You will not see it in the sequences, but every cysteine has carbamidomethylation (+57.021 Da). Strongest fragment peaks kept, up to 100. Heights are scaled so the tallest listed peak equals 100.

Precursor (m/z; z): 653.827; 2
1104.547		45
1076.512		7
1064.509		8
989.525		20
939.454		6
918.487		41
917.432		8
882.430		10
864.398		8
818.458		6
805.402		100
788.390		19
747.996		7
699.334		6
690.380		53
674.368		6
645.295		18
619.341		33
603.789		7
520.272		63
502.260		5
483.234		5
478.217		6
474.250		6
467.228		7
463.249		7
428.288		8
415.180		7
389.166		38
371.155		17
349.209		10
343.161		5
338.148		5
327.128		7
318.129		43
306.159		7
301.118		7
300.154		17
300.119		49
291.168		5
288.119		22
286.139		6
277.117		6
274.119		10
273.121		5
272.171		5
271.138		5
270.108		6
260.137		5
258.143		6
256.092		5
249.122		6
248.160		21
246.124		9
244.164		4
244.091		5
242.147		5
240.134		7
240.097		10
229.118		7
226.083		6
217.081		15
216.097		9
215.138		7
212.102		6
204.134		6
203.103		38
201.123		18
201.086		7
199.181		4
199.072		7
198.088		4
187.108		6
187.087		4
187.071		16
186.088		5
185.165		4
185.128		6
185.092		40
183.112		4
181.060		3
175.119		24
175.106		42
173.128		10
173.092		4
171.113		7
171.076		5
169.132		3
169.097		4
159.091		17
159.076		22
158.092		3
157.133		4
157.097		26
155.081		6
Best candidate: TTDALDAVGNTTK 0.99
Elemental formula: C53H91N15O23 | Neutral mass: 1305.639 Da | Termini: one end was not made by the enzyme
Peak identities:
157.097	int VG
157.133	int AL-CO
159.076	int DA-CO
171.113	int AV
175.106	a2
185.092	b2-H2O
185.128	int AL
187.071	int DA
198.088	int NT-H2O
199.072	int TD-H2O
201.123	int LD-CO
203.103	b2
216.097	int NT
217.081	int TD
229.118	int LD
248.160	y2
270.108	int TDA-H2O
271.138	int VGN
273.121	int GNT
286.139	int DAV
288.119	int TDA
300.119	b3-H2O
300.154	int DAL
318.129	b3
343.161	int DAVG
349.209	y3
371.155	b4-H2O
389.166	b4
415.180	int DALD
463.249	y4
520.272	y5
619.341	y6
690.380	y7
805.402	y8
918.487	y9
989.525	y10
1104.547	y11

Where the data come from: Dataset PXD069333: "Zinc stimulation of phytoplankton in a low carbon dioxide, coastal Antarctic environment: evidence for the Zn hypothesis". Digestion: trypsin. Spectra from Orbitrap Fusion.